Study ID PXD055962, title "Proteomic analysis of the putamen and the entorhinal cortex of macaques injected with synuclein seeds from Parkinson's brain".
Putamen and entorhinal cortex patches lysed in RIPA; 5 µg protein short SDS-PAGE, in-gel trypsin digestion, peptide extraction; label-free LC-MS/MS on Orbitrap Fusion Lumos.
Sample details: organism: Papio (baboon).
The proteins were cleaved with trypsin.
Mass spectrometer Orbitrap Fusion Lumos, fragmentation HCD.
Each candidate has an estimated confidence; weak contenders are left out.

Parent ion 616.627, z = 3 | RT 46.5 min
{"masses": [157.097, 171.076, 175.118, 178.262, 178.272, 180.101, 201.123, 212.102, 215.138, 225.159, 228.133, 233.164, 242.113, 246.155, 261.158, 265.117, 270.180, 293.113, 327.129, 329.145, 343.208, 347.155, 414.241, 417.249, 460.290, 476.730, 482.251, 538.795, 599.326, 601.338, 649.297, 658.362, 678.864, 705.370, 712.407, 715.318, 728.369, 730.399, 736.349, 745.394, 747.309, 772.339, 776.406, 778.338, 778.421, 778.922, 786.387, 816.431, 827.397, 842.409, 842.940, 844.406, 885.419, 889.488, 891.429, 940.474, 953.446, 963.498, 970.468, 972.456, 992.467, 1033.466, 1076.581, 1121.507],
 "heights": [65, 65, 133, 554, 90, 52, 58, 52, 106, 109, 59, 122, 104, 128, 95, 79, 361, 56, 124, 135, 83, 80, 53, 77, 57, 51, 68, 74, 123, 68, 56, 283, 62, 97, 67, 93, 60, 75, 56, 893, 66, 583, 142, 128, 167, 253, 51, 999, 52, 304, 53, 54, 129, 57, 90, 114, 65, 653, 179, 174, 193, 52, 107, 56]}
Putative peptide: EAYMGNVLQGGEGQAPAR
Assignment confidence: 0.90
Modified residues: none
Formula: C77H122N24O27S
Calculated monoisotopic mass: 1846.8632 Da
Share of listed intensity explained: 13%
Precursor neutral mass: 1846.859 Da
What each peak is: 175.118 = y1+; 246.155 = y2+; 343.208 = y3+; 414.241 = y4+; 476.730 = y10-H2O++; 599.326 = y6+; 728.369 = y7+; 747.309 = b7-H2O+; 842.409 = y9+; 953.446 = y10-NH3+; 970.468 = y10+
Probable co-eluting peptide: GVLFASGQNLAR/2 at m/z 616.84, with 157.097 = b2+; 270.180 = b3+; 417.249 = b4+; 601.338 = y5+; 658.362 = y6+; 745.394 = y7+; 816.431 = y8+; 963.498 = y9+; 1076.581 = y10+